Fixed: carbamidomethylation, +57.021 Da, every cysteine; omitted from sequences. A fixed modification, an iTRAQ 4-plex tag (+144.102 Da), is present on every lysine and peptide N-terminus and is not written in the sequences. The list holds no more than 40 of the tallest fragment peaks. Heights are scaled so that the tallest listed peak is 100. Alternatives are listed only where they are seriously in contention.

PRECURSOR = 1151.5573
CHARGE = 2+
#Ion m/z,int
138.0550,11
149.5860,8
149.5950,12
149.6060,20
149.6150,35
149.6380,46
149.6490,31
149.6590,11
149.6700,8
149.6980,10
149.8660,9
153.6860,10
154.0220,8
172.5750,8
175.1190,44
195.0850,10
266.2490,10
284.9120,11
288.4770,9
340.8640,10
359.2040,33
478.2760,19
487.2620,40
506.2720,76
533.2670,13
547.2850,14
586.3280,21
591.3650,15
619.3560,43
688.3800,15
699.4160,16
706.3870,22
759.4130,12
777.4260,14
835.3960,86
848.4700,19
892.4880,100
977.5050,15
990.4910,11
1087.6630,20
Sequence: VDQVLHTQTDADPAEEYAR
Assignment confidence: probable
Theoretical neutral mass: 2301.0995 Da | Precursor mass error: +0.2 ppm | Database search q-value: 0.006 | Source protein: Thimet oligopeptidase (Thop1, Q8C1A5) | Species: Mus musculus | Measured neutral mass: 2301.100 Da | Order taken from the database: V1-D2, H6-D12, P13-A18
Matched peaks: y(1) +R = 175.1190; y(7) = 835.3960; b(2) +VD = 359.2040; b(3) +Q = 487.2620; b(4) +V = 586.3280; b(5) +L = 699.4160; int QVLH = 478.2760

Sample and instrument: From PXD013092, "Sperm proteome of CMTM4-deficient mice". Sample source (organism): Mus musculus. Sample details: material: sperm; itraq mix: Cmtm4 knockout and wild type. Proteins were cut into peptides with trypsin. The peptides were measured on Q Exactive.